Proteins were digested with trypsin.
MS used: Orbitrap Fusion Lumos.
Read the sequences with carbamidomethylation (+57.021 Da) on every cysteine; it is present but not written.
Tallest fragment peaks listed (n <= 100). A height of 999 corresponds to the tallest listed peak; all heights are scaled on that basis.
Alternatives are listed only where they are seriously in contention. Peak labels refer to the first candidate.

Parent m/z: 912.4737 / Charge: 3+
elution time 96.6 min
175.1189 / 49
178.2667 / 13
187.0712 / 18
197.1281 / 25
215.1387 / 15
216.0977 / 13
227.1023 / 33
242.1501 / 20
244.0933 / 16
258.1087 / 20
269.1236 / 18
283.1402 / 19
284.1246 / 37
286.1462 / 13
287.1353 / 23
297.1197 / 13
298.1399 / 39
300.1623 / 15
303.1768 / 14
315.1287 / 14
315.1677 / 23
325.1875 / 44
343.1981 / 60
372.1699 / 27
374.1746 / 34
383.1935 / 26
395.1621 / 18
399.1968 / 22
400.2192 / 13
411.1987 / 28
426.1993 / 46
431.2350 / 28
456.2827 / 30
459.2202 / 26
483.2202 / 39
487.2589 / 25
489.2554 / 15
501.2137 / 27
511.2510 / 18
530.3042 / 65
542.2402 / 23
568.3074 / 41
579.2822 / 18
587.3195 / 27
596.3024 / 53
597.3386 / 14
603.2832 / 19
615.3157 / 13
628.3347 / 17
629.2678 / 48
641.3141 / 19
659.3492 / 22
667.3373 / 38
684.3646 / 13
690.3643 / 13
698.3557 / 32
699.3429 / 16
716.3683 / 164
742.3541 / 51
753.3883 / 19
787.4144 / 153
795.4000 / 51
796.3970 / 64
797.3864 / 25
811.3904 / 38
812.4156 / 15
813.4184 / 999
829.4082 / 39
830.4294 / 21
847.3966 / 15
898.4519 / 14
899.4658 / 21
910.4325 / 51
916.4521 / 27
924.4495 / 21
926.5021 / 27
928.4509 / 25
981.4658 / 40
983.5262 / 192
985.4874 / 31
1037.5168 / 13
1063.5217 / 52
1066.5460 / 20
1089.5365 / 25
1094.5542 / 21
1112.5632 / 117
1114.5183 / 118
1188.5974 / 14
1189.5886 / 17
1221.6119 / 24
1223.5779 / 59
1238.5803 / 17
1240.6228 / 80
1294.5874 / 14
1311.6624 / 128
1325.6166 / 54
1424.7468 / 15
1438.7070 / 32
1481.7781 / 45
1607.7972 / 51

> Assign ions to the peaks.
| m/z | ion |
|---|---|
| 175.1189 | y1 |
| 187.0712 | int EG |
| 197.1281 | b2-H2O |
| 215.1387 | b2 |
| 227.1023 | int PE |
| 242.1501 | int QL |
| 258.1087 | int QE |
| 284.1246 | int PGE |
| 286.1462 | y2-NH3 |
| 297.1197 | int QEG-H2O |
| 298.1399 | int PEA |
| 303.1768 | y2 |
| 315.1287 | int QEG |
| 325.1875 | b3-H2O |
| 343.1981 | b3 |
| 374.1746 | int LME |
| 383.1935 | int PGEV |
| 426.1993 | int PEAQ |
| 431.2350 | y3 |
| 456.2827 | b4 |
| 483.2202 | int PEAQG |
| 487.2589 | int LMEI |
| 511.2510 | int PGEVQ |
| 530.3042 | y4 |
| 587.3195 | b5 |
| 596.3024 | int PEAQGL |
| 659.3492 | y5 |
| 698.3557 | b6-H2O |
| 699.3429 | b6-NH3 |
| 716.3683 | b6 |
| 795.4000 | y7-H2O |
| 796.3970 | y7-NH3 |
| 812.4156 | b7-NH3 |
| 813.4184 | y7 |
| 926.5021 | b8 |
| 983.5262 | y9 |
| 1066.5460 | y20-NH3++ |
| 1094.5542 | y10-H2O |
| 1112.5632 | y10 |
| 1188.5974 | y22-NH3++ |
| 1240.6228 | y11 |
| 1311.6624 | b12 |
| 1424.7468 | b13 |
| 1481.7781 | y14 |

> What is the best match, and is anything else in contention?
- LTQLMEIPEAQGLAQEGIPGEVQQR [almost certain, 99%]

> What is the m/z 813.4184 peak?
m/z 813.4184: y7, the last 7 residues (PGEVQQR), charge 1+.

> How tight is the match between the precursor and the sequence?
Referenced to the computed m/z of 912.4726, the error is +1.2 ppm.

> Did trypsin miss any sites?
None.